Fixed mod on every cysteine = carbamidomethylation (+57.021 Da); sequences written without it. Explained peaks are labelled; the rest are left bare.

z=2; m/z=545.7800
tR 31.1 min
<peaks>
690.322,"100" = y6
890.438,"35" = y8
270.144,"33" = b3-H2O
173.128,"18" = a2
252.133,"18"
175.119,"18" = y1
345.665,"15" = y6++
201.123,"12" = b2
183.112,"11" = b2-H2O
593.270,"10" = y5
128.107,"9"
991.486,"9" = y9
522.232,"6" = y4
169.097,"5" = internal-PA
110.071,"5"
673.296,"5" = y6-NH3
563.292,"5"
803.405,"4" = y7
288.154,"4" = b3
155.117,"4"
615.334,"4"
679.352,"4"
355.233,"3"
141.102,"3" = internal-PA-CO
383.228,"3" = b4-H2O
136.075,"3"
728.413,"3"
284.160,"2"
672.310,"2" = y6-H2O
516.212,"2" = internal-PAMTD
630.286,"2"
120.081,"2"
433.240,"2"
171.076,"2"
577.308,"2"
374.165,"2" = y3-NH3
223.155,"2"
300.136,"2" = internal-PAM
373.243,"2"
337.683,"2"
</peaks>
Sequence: VTSLPAMTDR
ID confidence: almost certain
Mods: none | Molecular formula: C45H79N13O16S | Monoisotopic mass: 1089.5488 Da | Bonds covered: 7 of 9 | Protein: Mediator of RNA polymerase II transcription subunit 1 (MED1, Q15648) | Protein positions: 71-80 | Species: Homo sapiens | Precursor neutral mass: 1089.545 Da | Order taken from the database: M7-D9

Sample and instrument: The sample analysed here came from Homo sapiens. The sample: strain: HEK293; material: cells; extract: total proteome; method: SILAC labelling; fraction: 02. Protein cleavage by trypsin. Note that fragmentation was by HCD.